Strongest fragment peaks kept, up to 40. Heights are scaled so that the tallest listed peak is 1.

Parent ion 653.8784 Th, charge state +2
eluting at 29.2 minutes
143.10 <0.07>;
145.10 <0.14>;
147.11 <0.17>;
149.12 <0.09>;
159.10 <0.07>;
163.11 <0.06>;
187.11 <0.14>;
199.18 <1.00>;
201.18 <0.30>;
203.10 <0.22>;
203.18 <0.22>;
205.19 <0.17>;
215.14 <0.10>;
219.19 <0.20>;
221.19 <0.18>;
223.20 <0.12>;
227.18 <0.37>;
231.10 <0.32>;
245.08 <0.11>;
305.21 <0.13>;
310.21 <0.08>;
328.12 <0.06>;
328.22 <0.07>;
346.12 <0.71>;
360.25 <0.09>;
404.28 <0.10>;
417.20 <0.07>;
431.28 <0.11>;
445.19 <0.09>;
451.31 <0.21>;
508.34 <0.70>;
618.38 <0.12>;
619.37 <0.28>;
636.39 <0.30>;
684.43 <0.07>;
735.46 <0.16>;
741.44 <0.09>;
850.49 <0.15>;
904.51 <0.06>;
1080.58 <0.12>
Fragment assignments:
y1 451.31
y2 508.34
y3 636.39
y4 735.46
y5 850.49
y7 1080.58
b2 227.18
b3 328.22
y3-H2O 618.38
y3-NH3 619.37
b3-H2O 310.21
a2 199.18
internal TE-CO 203.10
internal IT 215.14
internal TE 231.10
internal ED 245.08
internal TED 346.12
Proposed peptide: LITEDVQGK[iTRAQ8plex] (near certain)
Share of listed intensity explained: 64%; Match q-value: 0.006; Precursor neutral mass: 1305.742 Da; Order not shown by the fragments: none

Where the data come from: The sample originates from Capra hircus. Sample details: strain: Anhui white goat; material: ovary; itraq mix: prepubertal and pubertal ovaries. enzyme=trypsin. Instrument used: Q Exactive HF.